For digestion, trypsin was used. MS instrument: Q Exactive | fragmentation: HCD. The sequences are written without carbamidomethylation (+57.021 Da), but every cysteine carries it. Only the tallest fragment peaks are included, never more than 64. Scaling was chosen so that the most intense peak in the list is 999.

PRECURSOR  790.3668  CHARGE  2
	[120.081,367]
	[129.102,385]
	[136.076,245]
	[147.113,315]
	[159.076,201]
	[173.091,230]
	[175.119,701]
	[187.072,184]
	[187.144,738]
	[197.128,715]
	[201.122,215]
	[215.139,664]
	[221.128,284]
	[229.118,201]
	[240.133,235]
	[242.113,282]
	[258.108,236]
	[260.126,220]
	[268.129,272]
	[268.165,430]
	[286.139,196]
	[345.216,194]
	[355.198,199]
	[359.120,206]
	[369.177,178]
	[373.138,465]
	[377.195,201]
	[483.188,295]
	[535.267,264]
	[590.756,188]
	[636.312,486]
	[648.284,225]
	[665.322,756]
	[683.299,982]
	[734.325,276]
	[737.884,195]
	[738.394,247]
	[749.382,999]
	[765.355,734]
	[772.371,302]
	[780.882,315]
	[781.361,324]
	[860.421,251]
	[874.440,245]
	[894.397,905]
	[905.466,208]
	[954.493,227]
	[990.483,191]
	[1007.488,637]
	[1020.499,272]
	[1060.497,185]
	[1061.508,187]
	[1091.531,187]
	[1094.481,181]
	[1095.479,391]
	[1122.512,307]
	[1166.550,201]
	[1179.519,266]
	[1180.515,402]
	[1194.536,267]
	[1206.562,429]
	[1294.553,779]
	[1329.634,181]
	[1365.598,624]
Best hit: ITAN[Deamidated]GDLEETSAAMR, 0.80
Explained peaks: {"683.299": "y13^2", "894.397": "y8", "1294.553": "y12", "187.144": "a2", "765.355": "y7", "197.128": "b2-H2O", "175.119": "y1", "215.139": "b2", "1007.488": "y9", "1365.598": "y13", "636.312": "y6", "268.165": "b3-H2O", "781.361": "parent-H2O^2", "1122.512": "y10", "242.113": "internal TSA-H2O", "1179.519": "y11", "535.267": "y5", "173.091": "internal TA", "260.126": "internal TSA", "201.122": "internal DL-CO", "359.120": "internal AN[Deamidated]GD", "159.076": "internal SA", "377.195": "y3", "229.118": "internal DL", "286.139": "internal GDL", "187.072": "internal AN[Deamidated]"}